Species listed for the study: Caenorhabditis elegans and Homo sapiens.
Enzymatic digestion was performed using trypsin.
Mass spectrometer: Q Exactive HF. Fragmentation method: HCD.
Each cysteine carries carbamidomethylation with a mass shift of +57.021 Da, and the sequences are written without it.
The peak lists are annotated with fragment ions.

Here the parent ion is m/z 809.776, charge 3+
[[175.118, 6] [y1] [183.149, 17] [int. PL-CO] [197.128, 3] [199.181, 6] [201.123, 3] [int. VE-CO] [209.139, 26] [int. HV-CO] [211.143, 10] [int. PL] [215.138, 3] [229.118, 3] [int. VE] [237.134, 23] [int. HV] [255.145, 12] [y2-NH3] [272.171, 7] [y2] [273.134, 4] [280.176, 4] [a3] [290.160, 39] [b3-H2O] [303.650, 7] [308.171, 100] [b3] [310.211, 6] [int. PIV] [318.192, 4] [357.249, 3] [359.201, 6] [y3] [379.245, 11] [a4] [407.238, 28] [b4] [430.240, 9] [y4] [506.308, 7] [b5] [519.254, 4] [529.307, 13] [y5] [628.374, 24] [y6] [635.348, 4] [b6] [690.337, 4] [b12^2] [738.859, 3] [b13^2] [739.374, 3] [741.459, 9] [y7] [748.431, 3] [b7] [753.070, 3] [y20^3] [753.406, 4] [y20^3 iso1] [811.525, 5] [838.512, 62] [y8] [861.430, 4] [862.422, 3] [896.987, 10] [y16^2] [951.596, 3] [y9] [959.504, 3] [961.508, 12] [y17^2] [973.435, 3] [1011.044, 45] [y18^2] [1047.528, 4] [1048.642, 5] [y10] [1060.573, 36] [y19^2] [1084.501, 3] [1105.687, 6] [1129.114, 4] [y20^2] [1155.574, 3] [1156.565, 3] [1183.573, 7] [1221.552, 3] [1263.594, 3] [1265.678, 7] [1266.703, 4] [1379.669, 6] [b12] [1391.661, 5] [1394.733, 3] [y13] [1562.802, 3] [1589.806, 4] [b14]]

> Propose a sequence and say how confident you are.
GLHVVEIREECGPLPIVVASPR [firm, 99%]